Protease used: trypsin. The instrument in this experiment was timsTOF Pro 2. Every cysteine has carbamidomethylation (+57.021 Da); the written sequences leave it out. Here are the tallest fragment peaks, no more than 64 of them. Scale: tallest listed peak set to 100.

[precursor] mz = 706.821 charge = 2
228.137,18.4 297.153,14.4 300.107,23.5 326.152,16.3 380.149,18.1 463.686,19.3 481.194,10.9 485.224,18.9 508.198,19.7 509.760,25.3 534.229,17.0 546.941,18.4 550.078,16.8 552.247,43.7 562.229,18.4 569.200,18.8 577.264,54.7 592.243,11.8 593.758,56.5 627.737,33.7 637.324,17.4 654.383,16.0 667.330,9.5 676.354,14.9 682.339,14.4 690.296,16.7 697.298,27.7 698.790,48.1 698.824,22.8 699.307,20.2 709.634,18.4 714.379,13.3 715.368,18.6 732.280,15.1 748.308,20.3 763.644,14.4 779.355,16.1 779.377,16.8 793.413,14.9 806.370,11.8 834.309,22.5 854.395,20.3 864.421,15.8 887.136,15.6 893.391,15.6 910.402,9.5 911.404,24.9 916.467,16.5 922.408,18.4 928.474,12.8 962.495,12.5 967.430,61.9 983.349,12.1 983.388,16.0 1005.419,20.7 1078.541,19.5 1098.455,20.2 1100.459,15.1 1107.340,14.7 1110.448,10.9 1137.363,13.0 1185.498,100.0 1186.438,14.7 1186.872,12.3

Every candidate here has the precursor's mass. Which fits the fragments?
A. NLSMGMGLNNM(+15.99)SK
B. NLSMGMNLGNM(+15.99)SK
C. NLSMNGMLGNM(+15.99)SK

B, that is, NLSMGMNLGNM(+15.99)SK. Tally of matched b and y ions: 6 for A, 8 for B and 6 for C.

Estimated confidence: confident, 99%
Ions assigned: 1185.498 y11 | 967.430 y9 | 552.247 y5 | 748.308 b7 | 1098.455 y10 | 485.224 b5-H2O | 715.368 y7-CH4SO | 228.137 b2 | 534.229 y5-H2O | 779.377 y7 | 893.391 y8-NH3 | 297.153 b3-H2O | 910.402 y8